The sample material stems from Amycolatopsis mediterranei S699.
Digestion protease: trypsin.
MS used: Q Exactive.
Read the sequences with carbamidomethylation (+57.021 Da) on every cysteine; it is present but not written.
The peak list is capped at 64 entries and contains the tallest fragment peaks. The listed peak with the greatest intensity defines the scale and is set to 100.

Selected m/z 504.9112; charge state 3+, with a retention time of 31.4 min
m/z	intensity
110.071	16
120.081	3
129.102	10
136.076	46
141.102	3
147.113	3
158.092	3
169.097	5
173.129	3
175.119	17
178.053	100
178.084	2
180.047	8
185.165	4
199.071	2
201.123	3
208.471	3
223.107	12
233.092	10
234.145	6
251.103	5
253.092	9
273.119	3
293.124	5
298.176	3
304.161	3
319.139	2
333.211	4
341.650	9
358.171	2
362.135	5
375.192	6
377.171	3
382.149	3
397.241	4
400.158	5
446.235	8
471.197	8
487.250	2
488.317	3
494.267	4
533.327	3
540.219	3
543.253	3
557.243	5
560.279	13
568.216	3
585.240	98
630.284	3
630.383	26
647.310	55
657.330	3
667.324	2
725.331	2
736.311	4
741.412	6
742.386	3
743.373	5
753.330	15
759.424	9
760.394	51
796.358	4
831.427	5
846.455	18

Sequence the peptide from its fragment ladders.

Precursor: m/z 504.9112; charge: 3+; neutral mass: 1511.712 Da.

y ladder, read from the C-terminal end, beginning with water plus a proton (19.018):
y1 175.119: +156.101 = R
y2 304.161: +129.042 = E
y4 446.235: +142.074 = a gap consistent with A + A
y5 560.279: +114.044 = N
y6 647.310: +87.031 = S
y7 760.394: +113.084 = L/I
y8 831.427: +71.033 = A
Last y ion to whole peptide (MH+): 681.29 = a gap (residues unknown)

With a proton (1.007) as the starting point, the b ladder from the N-terminus reads:
b2 253.092: +252.085 = possibly D + H (order not shown)
b3 400.158: +147.066 = F
b4 471.197: +71.039 = A
b5 585.240: +114.043 = N
b7 753.330: +168.090 = possibly A + P (order not shown)

The complement of y 831.427 lies 97.06 from b 585.240: P

Partial sequence: [252.085 Da]FANPALSN[142.074 Da]ER. L = Leu or Ile.

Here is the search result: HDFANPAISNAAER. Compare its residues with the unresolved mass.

252.085: HD, 252.086 by calculation
142.074: AA, 142.074 by calculation
Total: 1511.712 Da calculated, 1511.712 Da from the precursor.

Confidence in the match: confident, 99%
Matched peaks: 175.119 (y1) | 304.161 (y2) | 446.235 (y4) | 560.279 (y5) | 647.310 (y6) | 760.394 (y7) | 831.427 (y8) | 253.092 (b2) | 400.158 (b3) | 471.197 (b4) | 585.240 (b5) | 293.124 (b5(2+)) | 341.650 (b6(2+)) | 753.330 (b7) | 377.171 (b7(2+)) | 158.092 (y1-NH3) | 358.171 (y3-NH3) | 543.253 (y5-NH3) | 630.284 (y6-NH3) | 742.386 (y7-H2O) | 743.373 (y7-NH3) | 382.149 (b3-H2O) | 568.216 (b5-NH3) | 557.243 (a5) | 725.331 (a7) | 141.102 (PA-CO internal) | 169.097 (PA internal) | 173.129 (IS-CO internal) | 201.123 (IS internal) | 273.119 (SNA internal) | 110.071 (imm. H) | 120.081 (imm. F)